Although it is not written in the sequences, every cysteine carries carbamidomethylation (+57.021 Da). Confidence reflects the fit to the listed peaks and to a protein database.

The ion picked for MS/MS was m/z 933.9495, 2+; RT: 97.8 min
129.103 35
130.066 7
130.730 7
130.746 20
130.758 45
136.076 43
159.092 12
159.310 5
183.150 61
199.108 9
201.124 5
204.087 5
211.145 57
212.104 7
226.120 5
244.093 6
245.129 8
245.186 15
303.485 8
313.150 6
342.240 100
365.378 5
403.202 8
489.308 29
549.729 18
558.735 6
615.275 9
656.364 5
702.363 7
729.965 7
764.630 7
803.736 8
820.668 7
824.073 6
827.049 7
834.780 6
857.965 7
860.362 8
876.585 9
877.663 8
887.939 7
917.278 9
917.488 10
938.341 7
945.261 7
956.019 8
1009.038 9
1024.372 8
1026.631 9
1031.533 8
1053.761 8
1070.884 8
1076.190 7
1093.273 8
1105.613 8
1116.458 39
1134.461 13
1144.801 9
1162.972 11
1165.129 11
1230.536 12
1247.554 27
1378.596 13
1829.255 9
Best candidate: TPNPYASDNSSLMFPIL, 90%
Molecular formula: C84H127N19O27S | Theoretical neutral mass: 1865.8870 Da | Bond coverage: 7 of 16 | Source protein: Malectin (MLEC, Q14165) | Residues: 260-276 | Protein's organism: Homo sapiens | Order not fixed by the main ion series: T1-P2, P4-S11
Peak annotations: 136.076 -> imm. Y | 199.108 -> b2 | 245.186 -> y2 | 313.150 -> b3 | 342.240 -> y3 | 489.308 -> y4 | 1116.458 -> b11-18 | 1134.461 -> b11 | 1230.536 -> b12-17 | 1247.554 -> b12 | 1378.596 -> b13

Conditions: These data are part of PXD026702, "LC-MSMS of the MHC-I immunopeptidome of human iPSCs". Sample: Homo sapiens. Conditions of this sample: strain: Fibro-iPSC; material: cells; treatment: untreated; extract: MHC class I immunoprecipitation (W6/32). The analysis was done without digesting the sample with a protease. These spectra were measured on Q Exactive HF.